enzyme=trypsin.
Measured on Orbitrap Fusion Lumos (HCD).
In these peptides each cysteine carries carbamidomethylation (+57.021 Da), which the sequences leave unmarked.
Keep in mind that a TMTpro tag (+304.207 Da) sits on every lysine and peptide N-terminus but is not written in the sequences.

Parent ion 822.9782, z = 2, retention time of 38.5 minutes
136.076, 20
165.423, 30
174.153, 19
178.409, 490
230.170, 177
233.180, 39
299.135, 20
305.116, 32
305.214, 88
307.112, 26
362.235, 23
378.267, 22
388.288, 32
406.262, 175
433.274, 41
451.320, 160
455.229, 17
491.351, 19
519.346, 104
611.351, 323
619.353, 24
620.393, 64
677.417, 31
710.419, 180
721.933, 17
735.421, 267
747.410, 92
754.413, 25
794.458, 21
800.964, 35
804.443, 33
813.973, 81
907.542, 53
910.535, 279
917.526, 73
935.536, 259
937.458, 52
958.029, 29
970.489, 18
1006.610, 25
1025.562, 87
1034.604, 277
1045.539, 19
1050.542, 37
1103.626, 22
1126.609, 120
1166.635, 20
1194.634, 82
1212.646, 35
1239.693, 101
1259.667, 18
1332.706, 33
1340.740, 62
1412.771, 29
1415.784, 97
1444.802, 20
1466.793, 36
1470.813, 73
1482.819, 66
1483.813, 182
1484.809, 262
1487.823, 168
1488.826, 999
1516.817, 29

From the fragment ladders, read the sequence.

The precursor's neutral mass is 1643.942 Da, given m/z 822.9782 and charge 2+.

We read the y series from the C-terminus, starting from water plus a proton (19.018):
y1 451.320: +432.302 = K(+304.21)
y2 611.351: +160.031 = C(+57.02)
y3 710.419: +99.068 = V
y5 910.535: +200.116 = a gap consistent with L/I + S, or T + V
y6 1025.562: +115.027 = D
y7 1126.609: +101.047 = T
y8 1239.693: +113.084 = L/I
Delta mass, final y ion to intact peptide (MH+): 405.26 = T with the terminal +304.21

b series, reading in from the N-terminus, initial value a proton (1.007):
b1 406.262: +405.255 = T with the terminal +304.21
b2 519.346: +113.084 = L/I
b3 620.393: +101.047 = T
b4 735.421: +115.028 = D
b6 935.536: +200.115 = a gap consistent with L/I + S, or T + V
b7 1034.604: +99.068 = V
b8 1194.634: +160.030 = C(+57.02)
Step from the final b ion to the whole peptide (MH+ - H2O): 432.30 = K(+304.21)

These singly charged ions give only part of the sequence: TLTD<200.115>VCK. I and L are not distinguished.

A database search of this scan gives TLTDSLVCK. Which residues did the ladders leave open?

200.115 = SL (calculated 200.116)
Whole peptide: calculated 1643.941 Da, measured 1643.942.

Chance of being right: 0.99
Peak identities: 451.320 (y1) | 611.351 (y2) | 710.419 (y3) | 910.535 (y5) | 1025.562 (y6) | 1126.609 (y7) | 1239.693 (y8) | 406.262 (b1) | 519.346 (b2) | 620.393 (b3) | 735.421 (b4) | 935.536 (b6) | 1034.604 (b7) | 1194.634 (b8) | 804.443 (b5-H2O) | 917.526 (b6-H2O) | 378.267 (a1) | 491.351 (a2) | 907.542 (a6) | 1006.610 (a7) | 1166.635 (a8) | 813.973 (p-H2O^2) | 305.214 (tag ion)